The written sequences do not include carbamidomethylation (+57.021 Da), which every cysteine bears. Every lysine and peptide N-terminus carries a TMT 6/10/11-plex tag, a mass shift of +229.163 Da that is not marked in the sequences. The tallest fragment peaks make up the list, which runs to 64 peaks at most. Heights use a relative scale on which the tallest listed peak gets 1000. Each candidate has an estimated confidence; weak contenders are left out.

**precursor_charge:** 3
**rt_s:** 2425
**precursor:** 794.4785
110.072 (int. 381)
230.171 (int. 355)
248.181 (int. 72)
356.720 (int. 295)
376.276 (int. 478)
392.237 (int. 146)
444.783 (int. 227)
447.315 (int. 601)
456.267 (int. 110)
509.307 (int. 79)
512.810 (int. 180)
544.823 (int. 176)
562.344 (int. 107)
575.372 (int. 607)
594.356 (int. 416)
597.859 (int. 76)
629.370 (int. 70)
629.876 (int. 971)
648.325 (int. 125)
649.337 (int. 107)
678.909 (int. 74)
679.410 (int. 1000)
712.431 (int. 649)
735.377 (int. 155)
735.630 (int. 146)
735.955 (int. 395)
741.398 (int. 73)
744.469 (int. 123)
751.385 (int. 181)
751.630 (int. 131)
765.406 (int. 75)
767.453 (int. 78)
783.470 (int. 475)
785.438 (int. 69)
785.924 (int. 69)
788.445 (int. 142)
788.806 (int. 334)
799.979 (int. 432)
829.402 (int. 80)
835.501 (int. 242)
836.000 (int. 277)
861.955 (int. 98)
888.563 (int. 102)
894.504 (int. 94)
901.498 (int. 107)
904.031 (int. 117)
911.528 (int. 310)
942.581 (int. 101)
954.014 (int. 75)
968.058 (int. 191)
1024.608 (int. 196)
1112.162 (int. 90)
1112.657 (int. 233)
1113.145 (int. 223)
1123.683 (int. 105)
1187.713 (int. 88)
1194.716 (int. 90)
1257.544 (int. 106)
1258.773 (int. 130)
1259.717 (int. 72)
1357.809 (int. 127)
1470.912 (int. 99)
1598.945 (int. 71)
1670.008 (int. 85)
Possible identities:
1. SKVDEAVAVLQAHQAK 99%
Modifications: only the fixed ones; Elemental formula: C97[13C]12H184N25[15N]3O30; Theoretical neutral mass: 2380.4047 Da; Mass error: +3.8 ppm; Backbone bonds with an ion: 12 of 15; Source protein: Polyadenylate-binding protein 1 (Pabpc1, Q9EPH8); Residues: 605-620; Taxon: Rattus norvegicus; Order not shown by the fragments: S1-D4
Fragment annotation: y1 +K (376.28), y2 +A (447.32), y3 +Q (575.37), y4 +H (712.43), y4 2+ (356.72), y5 +A (783.47), y5 2+ (392.24), y6 +Q (911.53), y6 2+ (456.27), y7 +L (1024.61), y7 2+ (512.81), y8 +V (1123.68), y8 2+ (562.34), y9 +A (1194.72), y9 2+ (597.86), b4 (888.56), b4 2+ (444.78), b5 2+ +E (509.31), b6 2+ +A (544.82), b7 +V (1187.71), b7 2+ (594.36), b8 2+ +A (629.88), b9 +V (1357.81), b9 2+ (679.41), b10 +L (1470.91), b10 2+ (735.96), b11 +Q (1598.95), b11 2+ (799.98), b12 +A (1670.01), b12 2+ (835.50), b13 2+ +H (904.03), b14 2+ +Q (968.06), y6-NH3 (894.50), parent-NH3 3+ (788.81), imm. H (110.07), intact tag (230.17), b12 2+ isotope (836.00)

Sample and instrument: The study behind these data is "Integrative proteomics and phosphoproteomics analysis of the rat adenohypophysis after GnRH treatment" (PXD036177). The biological material was derived from Rattus norvegicus. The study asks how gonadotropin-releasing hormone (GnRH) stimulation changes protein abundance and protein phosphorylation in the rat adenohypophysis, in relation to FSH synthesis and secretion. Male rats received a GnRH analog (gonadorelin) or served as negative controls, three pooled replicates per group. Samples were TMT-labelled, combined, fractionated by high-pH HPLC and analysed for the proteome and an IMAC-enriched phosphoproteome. Recorded for this sample: material: adenohypophysis; multiplexed conditions: negative control and GnRH (gonadorelin) treated. The protease used was trypsin. Instrument used: Q Exactive HF. Fragmentation used: HCD.